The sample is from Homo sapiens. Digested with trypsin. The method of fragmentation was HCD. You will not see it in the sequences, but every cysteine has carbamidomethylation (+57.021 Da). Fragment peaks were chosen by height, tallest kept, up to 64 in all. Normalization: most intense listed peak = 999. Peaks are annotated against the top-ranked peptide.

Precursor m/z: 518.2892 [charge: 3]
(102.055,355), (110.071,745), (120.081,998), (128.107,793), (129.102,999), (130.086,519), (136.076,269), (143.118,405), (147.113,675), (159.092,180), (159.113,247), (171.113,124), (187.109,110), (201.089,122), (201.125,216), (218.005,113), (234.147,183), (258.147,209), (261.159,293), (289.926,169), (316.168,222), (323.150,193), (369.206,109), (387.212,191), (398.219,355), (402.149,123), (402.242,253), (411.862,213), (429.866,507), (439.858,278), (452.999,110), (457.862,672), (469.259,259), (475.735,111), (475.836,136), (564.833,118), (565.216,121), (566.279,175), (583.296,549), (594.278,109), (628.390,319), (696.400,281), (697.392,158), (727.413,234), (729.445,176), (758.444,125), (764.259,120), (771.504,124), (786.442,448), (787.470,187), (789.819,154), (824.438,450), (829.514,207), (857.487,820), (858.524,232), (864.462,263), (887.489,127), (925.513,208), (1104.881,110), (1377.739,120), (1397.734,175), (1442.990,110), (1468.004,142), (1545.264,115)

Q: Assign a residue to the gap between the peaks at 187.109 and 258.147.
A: Between the peaks lies a gap of 71.038, matching alanine (A), for which the residue mass is 71.037.

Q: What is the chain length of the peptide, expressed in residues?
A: The peptide is 15 residues long.

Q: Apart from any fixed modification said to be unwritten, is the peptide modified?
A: Negative.

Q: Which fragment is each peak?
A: 147.11 y1, 261.16 y2, 398.22 y3, 469.26 y4, 583.30 y5, 824.44 y8, 727.41 y14(2+), 187.11 b2, 258.15 b3, 628.39 b6, 786.44 b8, 857.49 b9, 129.10 y1-H2O, 130.09 y1-NH3, 566.28 y5-NH3, 159.11 a2, 323.15 NAH internal, 110.07 immonium H

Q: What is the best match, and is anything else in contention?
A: VSARTLTGALNAHNK
Match probability: 0.99
Close rivals: none